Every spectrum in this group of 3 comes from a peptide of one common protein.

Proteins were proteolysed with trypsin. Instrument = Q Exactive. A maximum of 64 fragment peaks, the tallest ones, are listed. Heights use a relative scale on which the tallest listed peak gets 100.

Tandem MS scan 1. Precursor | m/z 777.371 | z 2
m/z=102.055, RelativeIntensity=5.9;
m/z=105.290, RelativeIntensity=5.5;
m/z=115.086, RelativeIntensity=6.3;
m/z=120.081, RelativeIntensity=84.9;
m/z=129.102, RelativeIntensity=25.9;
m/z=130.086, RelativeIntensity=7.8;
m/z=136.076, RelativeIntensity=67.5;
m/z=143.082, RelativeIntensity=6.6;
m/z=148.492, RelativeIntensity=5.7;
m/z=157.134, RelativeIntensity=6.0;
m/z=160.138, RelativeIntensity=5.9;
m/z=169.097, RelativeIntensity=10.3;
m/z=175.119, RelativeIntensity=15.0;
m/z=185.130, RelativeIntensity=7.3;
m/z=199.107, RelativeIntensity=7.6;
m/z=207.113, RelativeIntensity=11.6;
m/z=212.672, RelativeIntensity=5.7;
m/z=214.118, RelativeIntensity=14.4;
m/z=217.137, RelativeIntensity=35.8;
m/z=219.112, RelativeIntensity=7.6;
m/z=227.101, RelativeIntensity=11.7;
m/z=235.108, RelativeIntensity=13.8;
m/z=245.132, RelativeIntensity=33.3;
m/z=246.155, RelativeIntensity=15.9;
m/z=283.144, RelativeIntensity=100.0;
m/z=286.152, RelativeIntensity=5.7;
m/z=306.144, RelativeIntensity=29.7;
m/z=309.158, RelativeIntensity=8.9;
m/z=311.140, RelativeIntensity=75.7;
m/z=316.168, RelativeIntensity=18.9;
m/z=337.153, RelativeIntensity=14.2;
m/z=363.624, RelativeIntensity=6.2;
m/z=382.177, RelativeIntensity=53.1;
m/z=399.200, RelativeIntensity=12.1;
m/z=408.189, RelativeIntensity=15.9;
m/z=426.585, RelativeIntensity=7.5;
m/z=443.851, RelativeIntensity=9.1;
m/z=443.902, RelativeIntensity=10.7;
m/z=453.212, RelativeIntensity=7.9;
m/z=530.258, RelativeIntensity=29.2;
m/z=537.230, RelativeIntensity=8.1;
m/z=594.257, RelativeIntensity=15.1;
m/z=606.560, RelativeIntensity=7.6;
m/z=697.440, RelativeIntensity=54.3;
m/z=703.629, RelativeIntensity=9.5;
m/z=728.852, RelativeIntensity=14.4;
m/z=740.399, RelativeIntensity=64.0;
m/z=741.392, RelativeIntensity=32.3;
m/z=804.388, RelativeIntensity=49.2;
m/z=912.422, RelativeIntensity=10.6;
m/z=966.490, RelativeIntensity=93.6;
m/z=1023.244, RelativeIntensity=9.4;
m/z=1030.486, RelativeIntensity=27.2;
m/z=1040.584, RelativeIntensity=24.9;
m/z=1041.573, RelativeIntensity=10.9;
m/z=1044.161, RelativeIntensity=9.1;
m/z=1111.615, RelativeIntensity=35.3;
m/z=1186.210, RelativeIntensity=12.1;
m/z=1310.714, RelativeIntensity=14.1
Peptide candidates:
1) FYAAAPEPLGGGM[Oxidation]EK (confidence 0.99)
Fragment ions: 102.055 immonium E, 120.081 immonium F, 129.102 y1-18, 130.086 y1-17, 136.076 immonium Y, 214.118 int AAA, 283.144 a2, 306.144 int YAA, 311.140 b2, 382.177 b3, 453.212 b4, 530.258 y6-64, 537.230 y5, 594.257 y6, 804.388 y8, 966.490 y10-64, 1030.486 y10

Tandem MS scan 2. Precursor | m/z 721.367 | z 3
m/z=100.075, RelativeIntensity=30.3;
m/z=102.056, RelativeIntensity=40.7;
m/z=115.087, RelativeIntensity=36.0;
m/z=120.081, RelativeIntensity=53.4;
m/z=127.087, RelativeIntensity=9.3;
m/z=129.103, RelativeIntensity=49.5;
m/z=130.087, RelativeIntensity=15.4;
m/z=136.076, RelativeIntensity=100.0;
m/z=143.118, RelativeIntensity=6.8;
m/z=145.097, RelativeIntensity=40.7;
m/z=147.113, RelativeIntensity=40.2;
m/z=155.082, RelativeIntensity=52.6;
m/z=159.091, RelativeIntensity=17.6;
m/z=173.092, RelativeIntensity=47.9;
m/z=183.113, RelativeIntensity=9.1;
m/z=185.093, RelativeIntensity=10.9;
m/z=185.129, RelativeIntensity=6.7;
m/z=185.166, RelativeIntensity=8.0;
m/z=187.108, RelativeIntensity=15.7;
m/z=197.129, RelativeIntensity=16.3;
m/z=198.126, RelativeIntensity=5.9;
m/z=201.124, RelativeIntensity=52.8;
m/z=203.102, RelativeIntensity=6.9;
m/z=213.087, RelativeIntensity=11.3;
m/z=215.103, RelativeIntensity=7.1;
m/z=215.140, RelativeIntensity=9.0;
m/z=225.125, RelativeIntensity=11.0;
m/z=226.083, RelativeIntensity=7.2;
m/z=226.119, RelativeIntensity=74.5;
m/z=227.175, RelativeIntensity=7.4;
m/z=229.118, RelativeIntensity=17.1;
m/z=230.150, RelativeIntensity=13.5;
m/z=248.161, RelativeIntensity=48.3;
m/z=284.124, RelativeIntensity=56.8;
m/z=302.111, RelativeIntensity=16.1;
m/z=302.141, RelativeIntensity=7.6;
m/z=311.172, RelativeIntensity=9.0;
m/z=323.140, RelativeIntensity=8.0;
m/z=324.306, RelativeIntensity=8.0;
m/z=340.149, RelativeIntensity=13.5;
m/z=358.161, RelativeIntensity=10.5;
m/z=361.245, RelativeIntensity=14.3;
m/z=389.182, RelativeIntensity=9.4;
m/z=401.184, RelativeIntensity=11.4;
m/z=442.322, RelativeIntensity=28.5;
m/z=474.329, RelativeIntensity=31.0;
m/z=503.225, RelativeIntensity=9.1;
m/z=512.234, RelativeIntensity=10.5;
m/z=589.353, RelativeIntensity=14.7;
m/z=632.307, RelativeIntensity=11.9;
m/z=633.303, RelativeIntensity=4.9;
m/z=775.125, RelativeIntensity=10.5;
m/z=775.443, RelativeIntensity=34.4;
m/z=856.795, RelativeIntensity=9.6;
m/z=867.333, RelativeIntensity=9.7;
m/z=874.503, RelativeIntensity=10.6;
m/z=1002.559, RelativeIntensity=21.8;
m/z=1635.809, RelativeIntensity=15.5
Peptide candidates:
1) ATELDPQYNQGAVWDLLTK (confidence 0.99)
Fragment ions: 102.056 immonium E, 129.103 y1-18, 130.087 y1-17, 136.076 immonium Y, 145.097 a2, 147.113 y1, 155.082 b2-18, 159.091 immonium W, 173.092 b2, 185.093 int DP-28, 197.129 int LT-18, 198.126 int PQ-28, 201.124 int LD-28, 213.087 int DP, 215.140 int LT, 226.119 int PQ, 227.175 int LL, 229.118 int LD, 230.150 y2-18, 248.161 y2, 284.124 b3-18, 302.111 int WD, 340.149 int ELD-18, 358.161 int ELD, 361.245 y3, 389.182 int PQY, 401.184 int VWD, 474.329 y4, 503.225 int PQYN, 512.234 b5-18, 589.353 y5, 775.443 y6, 874.503 y7, 1002.559 y9

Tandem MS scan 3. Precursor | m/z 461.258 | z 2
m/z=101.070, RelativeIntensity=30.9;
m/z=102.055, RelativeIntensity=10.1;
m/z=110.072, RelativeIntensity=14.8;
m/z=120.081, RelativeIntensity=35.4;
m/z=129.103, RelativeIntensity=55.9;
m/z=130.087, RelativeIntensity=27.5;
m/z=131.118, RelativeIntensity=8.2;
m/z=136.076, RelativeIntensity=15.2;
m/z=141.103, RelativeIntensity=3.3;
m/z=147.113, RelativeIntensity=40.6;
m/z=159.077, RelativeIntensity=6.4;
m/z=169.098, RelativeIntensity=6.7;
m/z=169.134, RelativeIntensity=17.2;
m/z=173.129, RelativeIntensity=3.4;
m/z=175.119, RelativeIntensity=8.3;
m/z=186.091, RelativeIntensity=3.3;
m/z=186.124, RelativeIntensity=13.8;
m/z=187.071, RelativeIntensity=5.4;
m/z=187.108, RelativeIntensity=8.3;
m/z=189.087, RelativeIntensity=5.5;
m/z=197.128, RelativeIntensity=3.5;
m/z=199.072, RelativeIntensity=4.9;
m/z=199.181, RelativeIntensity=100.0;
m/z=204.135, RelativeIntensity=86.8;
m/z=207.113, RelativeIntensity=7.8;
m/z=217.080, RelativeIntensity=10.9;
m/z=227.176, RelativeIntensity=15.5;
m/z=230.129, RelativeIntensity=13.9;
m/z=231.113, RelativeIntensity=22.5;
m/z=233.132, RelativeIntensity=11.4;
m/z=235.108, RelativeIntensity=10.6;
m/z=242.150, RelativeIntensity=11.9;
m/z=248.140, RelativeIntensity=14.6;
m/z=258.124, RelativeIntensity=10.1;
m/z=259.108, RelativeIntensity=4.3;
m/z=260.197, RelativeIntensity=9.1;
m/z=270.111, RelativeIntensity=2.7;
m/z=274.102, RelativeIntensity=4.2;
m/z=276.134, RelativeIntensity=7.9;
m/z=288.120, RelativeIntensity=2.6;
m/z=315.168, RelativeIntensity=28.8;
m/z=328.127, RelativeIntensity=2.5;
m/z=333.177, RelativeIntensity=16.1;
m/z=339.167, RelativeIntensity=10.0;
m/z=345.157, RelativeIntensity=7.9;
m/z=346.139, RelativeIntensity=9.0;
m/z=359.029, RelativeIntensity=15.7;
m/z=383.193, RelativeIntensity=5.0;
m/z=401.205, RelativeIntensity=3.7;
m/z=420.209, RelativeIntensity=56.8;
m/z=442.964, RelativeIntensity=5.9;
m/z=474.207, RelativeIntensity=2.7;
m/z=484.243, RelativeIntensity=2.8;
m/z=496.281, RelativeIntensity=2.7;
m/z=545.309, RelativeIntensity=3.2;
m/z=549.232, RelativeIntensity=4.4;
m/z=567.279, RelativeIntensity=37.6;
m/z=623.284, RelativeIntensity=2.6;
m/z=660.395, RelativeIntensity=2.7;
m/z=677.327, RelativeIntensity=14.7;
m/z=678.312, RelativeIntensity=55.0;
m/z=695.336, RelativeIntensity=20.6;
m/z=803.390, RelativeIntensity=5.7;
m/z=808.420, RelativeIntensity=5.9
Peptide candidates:
1) LLQFSEGK (confidence 0.99)
Fragment ions: 101.070 immonium Q, 102.055 immonium E, 120.081 immonium F, 129.103 y1-18, 130.087 y1-17, 147.113 y1, 159.077 int EG-28, 186.124 y2-18, 187.071 int EG, 187.108 y2-17, 189.087 int SE-28, 199.072 int SE-18, 199.181 a2, 204.135 y2, 207.113 int FS-28, 217.080 int SE, 227.176 b2, 235.108 int FS, 242.150 int LQ, 248.140 int QF-28, 274.102 int SEG, 276.134 int QF, 315.168 y3-18, 333.177 y3, 339.167 y6-18^2+, 420.209 y4, 567.279 y5, 677.327 y6-18, 678.312 y6-17, 695.336 y6, 808.420 y7

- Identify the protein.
  Lipoprotein (FUT82_07175, A0A0B7GTN9, Treponema phagedenis).

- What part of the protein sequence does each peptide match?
  ATELDPQYNQGAVWDLLTK (205-223), FYAAAPEPLGGGMEK (224-238), LLQFSEGK (246-253).

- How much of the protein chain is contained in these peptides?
  13%, that is 42 of 317 residues.